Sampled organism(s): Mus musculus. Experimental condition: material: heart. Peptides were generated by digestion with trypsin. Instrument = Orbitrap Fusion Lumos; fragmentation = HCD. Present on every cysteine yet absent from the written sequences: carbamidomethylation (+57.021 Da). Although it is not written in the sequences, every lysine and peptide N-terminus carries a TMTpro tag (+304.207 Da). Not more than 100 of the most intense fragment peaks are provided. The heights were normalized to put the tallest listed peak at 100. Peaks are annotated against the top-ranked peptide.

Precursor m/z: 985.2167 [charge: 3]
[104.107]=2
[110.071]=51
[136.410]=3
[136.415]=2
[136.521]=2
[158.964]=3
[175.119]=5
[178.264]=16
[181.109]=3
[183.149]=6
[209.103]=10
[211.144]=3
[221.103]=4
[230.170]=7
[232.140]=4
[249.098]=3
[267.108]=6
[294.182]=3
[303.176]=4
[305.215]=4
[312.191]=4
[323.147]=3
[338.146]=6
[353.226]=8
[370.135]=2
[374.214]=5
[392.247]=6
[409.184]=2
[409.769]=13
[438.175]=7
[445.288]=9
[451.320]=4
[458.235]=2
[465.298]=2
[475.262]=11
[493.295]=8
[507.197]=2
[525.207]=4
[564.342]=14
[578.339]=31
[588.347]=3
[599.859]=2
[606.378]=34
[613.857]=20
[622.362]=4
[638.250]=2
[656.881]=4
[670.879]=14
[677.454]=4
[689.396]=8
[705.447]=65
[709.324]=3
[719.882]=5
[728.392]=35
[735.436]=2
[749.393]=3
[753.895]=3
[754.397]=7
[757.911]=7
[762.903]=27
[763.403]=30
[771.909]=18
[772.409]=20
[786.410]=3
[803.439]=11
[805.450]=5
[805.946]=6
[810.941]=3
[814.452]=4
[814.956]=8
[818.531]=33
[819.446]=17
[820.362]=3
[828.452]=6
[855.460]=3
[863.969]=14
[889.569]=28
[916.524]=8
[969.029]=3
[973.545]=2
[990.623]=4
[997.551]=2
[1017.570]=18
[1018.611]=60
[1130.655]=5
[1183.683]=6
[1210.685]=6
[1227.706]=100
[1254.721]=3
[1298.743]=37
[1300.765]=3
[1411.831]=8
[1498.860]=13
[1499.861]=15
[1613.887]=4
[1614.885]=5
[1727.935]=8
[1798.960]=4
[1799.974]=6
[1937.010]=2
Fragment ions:
mz,ion
175.119,y1 +R
232.140,y2 +G
303.176,y3 +A
374.214,y4 +A
475.262,y5 +T
588.347,y6 +I
689.396,y7 +T
803.439,y8 +N
916.524,y9 +L
1017.570,y10 +T
1130.655,y11 +I
1227.706,y12 +P
1298.743,y13 +A
1411.831,y14 +L
1498.860,y15 +S
1613.887,y16 +D
1727.935,y17 +N
1798.960,y18 +A
392.247,b1 +S
493.295,b2 +T
606.378,b3 +L
705.447,b4 +V
818.531,b5 +I
889.569,b6 +A
1018.611,b7 +E
578.339,b8^2+ +H
613.857,b9^2+ +A
670.879,b10^2+ +N
728.392,b11^2+ +D
771.909,b12^2+ +S
828.452,b13^2+ +L
863.969,b14^2+ +A
969.029,b16^2+ +PI
458.235,y5-NH3
786.410,y8-NH3
1210.685,y12-NH3
719.882,b11-NH3^2+
762.903,b12-H2O^2+
819.446,b13-H2O^2+
855.460,b14-NH3^2+
465.298,a2
677.454,a4
990.623,a7
181.109,int. HA-CO
183.149,int. PI-CO
209.103,int. HA
211.144,int. PI
249.098,int. EH-H2O
267.108,int. EH
294.182,int. PIT-H2O
312.191,int. PIT
323.147,int. HAN
338.146,int. AEH
409.184,int. AEHA
438.175,int. HAND
110.071,Imm-H
305.215,intact tag
763.403,b12-H2O^2+ M+1
772.409,b12^2+ M+1
1499.861,y15 M+1
1614.885,y16 M+1
1799.974,y18 M+1
First choice: STLVIAEHANDSLAPITLNTITAAGR (0.99)
PTMs: only the fixed ones
Monoisotopic mass: 2952.6205 Da
Error: +2.6 ppm
Share of listed intensity explained: 83%
Bonds covered: 25 of 25
Protein: Electron transfer flavoprotein subunit alpha, mitochondrial (Etfa, Q99LC5)
Residues: 21-46
Species: Mus musculus
Precursor neutral mass: 2952.628 Da
Termini: one end was not made by the enzyme
Residues the ladder does not order: none